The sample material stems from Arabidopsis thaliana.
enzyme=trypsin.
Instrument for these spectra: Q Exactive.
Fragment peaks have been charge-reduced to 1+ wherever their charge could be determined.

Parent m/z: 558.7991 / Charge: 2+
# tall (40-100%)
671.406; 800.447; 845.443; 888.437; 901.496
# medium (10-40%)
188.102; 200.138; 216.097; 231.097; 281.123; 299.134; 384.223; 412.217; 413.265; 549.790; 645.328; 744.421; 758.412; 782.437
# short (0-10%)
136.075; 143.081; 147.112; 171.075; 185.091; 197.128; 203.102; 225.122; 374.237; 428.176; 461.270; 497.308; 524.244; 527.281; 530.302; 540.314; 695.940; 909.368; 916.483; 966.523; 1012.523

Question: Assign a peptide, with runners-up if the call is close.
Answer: NTTELPSNIK [99%]

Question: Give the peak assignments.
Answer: 147.112 (y1) | 374.237 (y3) | 461.270 (y4) | 671.406 (y6) | 800.447 (y7) | 901.496 (y8) | 216.097 (b2) | 540.314 (y5-H2O) | 782.437 (y7-H2O) | 299.134 (b3-H2O) | 428.176 (b4-H2O) | 188.102 (a2) | 549.790 (precursor-H2O^2) | 185.091 (int PS) | 203.102 (int TT) | 231.097 (int TE) | 412.217 (int LPSN)

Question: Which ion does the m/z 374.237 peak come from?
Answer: The peak at m/z 374.237 is assigned to y3, which represents the last 3 residues (NIK), charge 1+.